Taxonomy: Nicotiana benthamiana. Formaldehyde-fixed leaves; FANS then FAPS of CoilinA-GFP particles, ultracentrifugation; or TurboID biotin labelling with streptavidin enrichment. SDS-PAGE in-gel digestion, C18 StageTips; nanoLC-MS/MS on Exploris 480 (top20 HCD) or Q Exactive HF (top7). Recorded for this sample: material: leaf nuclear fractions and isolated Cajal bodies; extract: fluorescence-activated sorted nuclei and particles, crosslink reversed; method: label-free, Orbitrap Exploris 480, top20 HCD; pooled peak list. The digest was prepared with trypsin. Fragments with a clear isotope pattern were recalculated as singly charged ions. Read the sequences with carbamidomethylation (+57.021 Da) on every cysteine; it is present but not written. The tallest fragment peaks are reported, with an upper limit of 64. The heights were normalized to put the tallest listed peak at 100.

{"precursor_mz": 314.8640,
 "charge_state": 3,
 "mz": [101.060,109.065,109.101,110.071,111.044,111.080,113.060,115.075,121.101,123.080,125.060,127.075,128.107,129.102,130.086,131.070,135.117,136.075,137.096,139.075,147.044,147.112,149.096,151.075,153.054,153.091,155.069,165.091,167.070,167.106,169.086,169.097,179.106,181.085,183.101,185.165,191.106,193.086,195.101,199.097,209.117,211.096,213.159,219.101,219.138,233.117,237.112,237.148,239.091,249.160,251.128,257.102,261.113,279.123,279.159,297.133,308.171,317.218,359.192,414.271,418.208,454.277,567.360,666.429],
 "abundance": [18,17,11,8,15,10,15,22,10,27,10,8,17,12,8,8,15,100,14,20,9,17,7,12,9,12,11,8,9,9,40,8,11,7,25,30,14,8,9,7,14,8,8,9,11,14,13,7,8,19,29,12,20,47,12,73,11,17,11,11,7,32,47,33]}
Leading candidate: YIVIHGIK
Match confidence: 99%
Modified residues: none
Elemental formula: C46H75N11O10
Precursor mass error: +0.4 ppm
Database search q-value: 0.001
Measured neutral mass: 941.570 Da
Labelled peaks: 110.071 imm(H); 129.102 y1-H2O; 130.086 y1-NH3; 136.075 imm(Y); 147.112 y1; 249.160 a2; 308.171 int IHG; 317.218 y3; 454.277 y4; 567.360 y5; 666.429 y6